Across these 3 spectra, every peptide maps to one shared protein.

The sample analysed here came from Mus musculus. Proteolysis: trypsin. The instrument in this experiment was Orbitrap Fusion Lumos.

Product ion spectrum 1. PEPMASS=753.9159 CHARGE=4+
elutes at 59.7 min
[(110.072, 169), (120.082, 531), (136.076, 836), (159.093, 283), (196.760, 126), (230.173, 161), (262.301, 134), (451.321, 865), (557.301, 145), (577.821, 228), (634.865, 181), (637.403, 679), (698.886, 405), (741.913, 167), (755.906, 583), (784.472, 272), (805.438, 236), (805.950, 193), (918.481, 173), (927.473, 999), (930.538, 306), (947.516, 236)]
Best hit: (tmtpro)-DHFLLHSLENVEDVLYFWK(tmtpro) [0.90]
Fragment annotation: 927.473 [b13++], 451.321 [y1], 136.076 [imm(Y)], 637.403 [y2], 755.906 [b10++], 120.082 [imm(F)], 698.886 [b9++], 930.538 [b5], 159.093 [imm(W)], 784.472 [y3], 805.438 [b11++], 577.821 [b7++], 918.481 [b13-H2O++], 110.072 [imm(H)], 557.301 [b2]

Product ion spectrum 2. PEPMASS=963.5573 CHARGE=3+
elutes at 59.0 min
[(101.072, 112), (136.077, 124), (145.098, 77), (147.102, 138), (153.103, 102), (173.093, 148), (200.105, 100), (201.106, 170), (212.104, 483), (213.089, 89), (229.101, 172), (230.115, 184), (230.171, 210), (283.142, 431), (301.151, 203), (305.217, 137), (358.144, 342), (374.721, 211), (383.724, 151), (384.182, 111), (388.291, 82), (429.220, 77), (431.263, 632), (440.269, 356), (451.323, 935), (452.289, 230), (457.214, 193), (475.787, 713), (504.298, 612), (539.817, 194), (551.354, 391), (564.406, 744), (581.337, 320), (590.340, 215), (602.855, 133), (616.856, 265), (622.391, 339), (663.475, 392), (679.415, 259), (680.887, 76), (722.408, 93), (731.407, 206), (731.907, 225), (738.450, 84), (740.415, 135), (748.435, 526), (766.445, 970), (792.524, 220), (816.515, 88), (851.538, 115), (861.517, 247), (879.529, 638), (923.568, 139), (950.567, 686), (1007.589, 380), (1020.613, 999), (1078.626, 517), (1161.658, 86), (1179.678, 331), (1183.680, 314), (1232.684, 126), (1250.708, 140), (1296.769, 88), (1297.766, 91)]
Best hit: (tmtpro)-FVAGSLAGATAQTIIYPMEVLK(tmtpro) [0.99]
Fragment annotation: 1020.613 [y6], 766.445 [b5], 451.323 [y1], 564.406 [y2], 950.567 [b7], 879.529 [b6], 748.435 [b5-H2O], 1078.626 [b9], 212.104 [internal QT-H2O], 283.142 [internal TAQ-H2O], 663.475 [y3], 551.354 [b2], 1007.589 [b8], 358.144 [internal PME], 622.391 [b3], 1179.678 [b10], 1183.680 [y7], 679.415 [b4], 861.517 [b6-H2O], 452.289 [b1], 792.524 [y4], 301.151 [internal TAQ], 457.214 [internal PMEV], 230.115 [internal QT], 229.101 [internal PM], 201.106 [internal PM-CO], 173.093 [internal AT], 1250.708 [b11], 923.568 [y5], 305.217 [whole tag], 136.077 [imm(Y)], 851.538 [a6], 101.072 [imm(Q)], 200.105 [internal AQ], 1297.766 [y8 isotope], 1296.769 [y8], 1161.658 [b10-H2O], 738.450 [a5], 145.098 [internal AT-CO]

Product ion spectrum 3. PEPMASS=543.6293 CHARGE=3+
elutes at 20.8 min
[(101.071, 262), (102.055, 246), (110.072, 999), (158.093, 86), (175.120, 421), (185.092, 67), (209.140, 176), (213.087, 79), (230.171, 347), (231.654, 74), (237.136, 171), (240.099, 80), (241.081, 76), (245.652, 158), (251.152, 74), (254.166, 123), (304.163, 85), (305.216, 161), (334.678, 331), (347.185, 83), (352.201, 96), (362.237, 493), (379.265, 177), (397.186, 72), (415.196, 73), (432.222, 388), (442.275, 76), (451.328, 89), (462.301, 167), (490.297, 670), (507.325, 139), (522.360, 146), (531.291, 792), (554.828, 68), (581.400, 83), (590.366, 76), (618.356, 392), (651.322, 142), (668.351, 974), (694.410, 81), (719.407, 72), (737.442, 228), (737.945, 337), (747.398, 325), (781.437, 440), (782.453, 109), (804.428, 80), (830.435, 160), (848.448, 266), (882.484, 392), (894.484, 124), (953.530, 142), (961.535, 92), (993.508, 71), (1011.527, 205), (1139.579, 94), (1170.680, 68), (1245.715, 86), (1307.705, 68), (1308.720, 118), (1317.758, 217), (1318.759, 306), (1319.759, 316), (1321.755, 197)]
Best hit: (tmtpro)-GQQETLHVQER [0.99]
Fragment annotation: 110.072 [imm(H)], 668.351 [y5], 531.291 [y4], 490.297 [b2], 362.237 [b1], 781.437 [y6], 175.120 [y1], 618.356 [b3], 882.484 [y7], 432.222 [y3], 334.678 [y5++], 747.398 [b4], 848.448 [b5], 101.071 [imm(Q)], 102.055 [imm(E)], 1011.527 [y8], 209.140 [internal HV-CO], 237.136 [internal HV], 462.301 [a2], 305.216 [whole tag], 830.435 [b5-H2O], 651.322 [y5-NH3], 352.201 [internal TLH], 1139.579 [y9], 961.535 [b6], 158.093 [y1-NH3], 304.163 [y2], 590.366 [a3], 251.152 [internal LH], 415.196 [y3-NH3], 719.407 [a4], 993.508 [y8-H2O], 1307.705 [b9-H2O]

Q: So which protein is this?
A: Mitochondrial adenyl nucleotide antiporter SLC25A23 (Slc25a23, Q6GQS1).

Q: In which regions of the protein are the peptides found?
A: DHFLLHSLENVEDVLYFWK (139-157), GQQETLHVQER (271-281), FVAGSLAGATAQTIIYPMEVLK (282-303).

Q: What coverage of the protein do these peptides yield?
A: The coverage comes to 52 of 467 residues, or 11%.